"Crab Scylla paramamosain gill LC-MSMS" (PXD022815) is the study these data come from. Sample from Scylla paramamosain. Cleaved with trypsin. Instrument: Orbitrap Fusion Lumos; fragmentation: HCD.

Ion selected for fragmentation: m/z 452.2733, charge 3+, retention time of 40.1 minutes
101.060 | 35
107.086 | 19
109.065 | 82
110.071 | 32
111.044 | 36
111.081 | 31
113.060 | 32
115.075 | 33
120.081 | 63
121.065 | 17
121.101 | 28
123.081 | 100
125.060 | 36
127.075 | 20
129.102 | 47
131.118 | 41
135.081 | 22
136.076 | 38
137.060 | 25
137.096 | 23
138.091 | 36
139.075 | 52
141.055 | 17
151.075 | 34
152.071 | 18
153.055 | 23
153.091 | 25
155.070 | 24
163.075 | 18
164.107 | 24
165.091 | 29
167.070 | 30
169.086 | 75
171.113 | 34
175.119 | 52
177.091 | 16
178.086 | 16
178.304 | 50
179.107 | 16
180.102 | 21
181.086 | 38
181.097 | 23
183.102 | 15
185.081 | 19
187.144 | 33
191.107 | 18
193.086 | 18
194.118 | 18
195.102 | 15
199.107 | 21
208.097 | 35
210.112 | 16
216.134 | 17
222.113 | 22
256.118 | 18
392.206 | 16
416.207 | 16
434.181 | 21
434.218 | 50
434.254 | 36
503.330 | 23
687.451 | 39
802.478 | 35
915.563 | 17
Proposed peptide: LQPTIDALSKIR, good
Calculated mass: 1353.7980 Da
Matched intensity: 9%
Bonds covered: 5 of 11
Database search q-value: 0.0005
Source protein: Carbonic anhydrase (O3P69_006338, A0AAW0U2T6)
Location: 606-617
Protein's organism: Scylla paramamosain
Neutral mass: 1353.798 Da
Order not fixed by the main ion series: L1-T4, A7-L8, S9-I11
Peak labels: y1 (175.119) | y4 (503.330) | y6 (687.451) | y7 (802.478) | y8 (915.563)